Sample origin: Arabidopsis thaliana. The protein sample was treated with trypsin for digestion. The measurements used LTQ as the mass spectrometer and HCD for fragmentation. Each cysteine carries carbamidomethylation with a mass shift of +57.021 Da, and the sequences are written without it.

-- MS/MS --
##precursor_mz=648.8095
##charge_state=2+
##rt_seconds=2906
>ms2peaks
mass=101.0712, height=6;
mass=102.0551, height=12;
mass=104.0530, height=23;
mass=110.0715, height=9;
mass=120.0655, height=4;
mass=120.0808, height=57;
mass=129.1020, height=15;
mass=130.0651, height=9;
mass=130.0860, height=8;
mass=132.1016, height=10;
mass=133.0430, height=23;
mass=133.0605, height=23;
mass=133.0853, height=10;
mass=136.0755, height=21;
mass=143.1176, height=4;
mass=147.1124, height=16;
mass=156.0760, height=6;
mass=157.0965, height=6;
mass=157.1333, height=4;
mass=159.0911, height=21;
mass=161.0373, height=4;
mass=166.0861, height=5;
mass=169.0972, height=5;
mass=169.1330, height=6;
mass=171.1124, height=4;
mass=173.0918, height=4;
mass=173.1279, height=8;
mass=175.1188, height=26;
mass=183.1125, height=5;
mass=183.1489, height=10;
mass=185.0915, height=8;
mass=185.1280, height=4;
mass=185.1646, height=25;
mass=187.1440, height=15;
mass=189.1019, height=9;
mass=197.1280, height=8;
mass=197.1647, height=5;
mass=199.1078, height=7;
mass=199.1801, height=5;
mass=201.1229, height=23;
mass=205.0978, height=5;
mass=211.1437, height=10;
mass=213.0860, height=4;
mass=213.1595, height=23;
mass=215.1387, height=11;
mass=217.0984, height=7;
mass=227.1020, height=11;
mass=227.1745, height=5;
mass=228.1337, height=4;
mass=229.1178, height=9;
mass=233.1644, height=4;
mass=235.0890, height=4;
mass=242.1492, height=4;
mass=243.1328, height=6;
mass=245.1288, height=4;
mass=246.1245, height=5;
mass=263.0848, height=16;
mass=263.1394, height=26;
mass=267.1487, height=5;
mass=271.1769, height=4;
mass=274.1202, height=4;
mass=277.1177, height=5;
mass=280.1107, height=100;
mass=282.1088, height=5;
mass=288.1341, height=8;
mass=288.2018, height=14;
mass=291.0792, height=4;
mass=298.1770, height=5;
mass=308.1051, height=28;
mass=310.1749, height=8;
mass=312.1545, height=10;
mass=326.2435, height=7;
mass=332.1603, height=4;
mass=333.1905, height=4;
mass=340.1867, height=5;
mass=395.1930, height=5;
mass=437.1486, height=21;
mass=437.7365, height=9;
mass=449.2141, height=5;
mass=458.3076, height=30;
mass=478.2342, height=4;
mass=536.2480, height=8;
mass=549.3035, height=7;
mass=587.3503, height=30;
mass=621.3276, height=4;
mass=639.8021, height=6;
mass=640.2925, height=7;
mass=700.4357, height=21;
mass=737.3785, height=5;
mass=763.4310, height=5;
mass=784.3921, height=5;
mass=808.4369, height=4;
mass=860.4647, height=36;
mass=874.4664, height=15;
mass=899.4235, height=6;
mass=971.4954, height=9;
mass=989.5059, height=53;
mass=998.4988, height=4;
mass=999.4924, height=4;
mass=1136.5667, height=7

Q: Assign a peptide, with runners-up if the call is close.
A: CFECLEGILR - firm

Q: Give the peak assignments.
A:
  280.11 a2
  120.08 imm(F)
  989.51 y8
  860.46 y7
  458.31 y4
  587.35 y5
  308.11 b2
  175.12 y1
  133.04 a1
  437.15 b3
  700.44 y6
  288.20 y2
  102.06 imm(E)
  215.14 int. LE-CO
  971.50 y8-H2O
  640.29 p-NH3^2+
  1136.57 y9
  639.80 p-H2O^2+
  243.13 int. LE
  246.12 int. CL-CO
  199.18 int. IL-CO
  277.12 int. FE
  227.17 int. IL
  271.18 y2-NH3
  274.12 int. CL
  171.11 int. GI
  143.12 int. GI-CO

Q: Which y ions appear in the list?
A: y1, y2, y4, y5, y6, y7, y8 and y9.

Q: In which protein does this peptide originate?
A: Cysteine-rich repeat secretory protein 29 (CRRSP29, Q9LRK8), residues 216 to 225; it is shared, with other genes numbering 7.

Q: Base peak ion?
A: mz=280.1107; ion=a2; description=the first 2 residues (CF), charge 1+, minus CO

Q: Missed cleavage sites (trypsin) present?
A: Missed sites: 0.